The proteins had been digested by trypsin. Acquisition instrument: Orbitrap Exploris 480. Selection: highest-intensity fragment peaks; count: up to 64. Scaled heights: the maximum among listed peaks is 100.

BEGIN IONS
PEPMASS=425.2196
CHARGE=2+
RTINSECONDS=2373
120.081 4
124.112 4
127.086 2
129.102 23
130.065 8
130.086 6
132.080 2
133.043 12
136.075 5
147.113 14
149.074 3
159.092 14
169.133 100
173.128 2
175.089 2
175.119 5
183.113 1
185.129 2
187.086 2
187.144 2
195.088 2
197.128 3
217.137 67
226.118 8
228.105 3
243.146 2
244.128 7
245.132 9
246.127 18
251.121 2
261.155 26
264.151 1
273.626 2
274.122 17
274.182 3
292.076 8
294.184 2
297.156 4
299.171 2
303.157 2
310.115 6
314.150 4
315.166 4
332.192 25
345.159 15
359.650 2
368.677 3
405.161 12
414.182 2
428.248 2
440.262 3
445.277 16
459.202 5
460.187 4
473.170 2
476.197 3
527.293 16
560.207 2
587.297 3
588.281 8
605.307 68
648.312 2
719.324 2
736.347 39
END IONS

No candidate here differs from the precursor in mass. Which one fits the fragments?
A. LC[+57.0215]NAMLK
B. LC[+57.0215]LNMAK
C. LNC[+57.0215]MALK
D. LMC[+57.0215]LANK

Answer: D, LMC[+57.0215]LANK. How many b and y ions match? 5 for A, 4 for B, 3 for C and 10 for D.

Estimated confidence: 99%
Annotated peaks: 129.102 is y(1)-H2O; 130.086 is y(1)-NH3; 133.043 is Imm-C(cam); 147.113 is y(1); 185.129 is internal LA; 217.137 is a(2); 243.146 is y(2)-H2O; 244.128 is y(2)-NH3; 245.132 is b(2); 246.127 is internal C[+57.0215]L-CO; 261.155 is y(2); 274.122 is internal C[+57.0215]L; 292.076 is internal MC[+57.0215]; 299.171 is internal LAN; 303.157 is y(5)^2; 315.166 is y(3)-NH3; 332.192 is y(3); 345.159 is internal C[+57.0215]LA; 368.677 is y(6)^2; 405.161 is b(3); 428.248 is y(4)-NH3; 445.277 is y(4); 459.202 is internal C[+57.0215]LAN; 476.197 is internal MC[+57.0215]LA; 588.281 is y(5)-NH3; 605.307 is y(5); 719.324 is y(6)-NH3; 736.347 is y(6)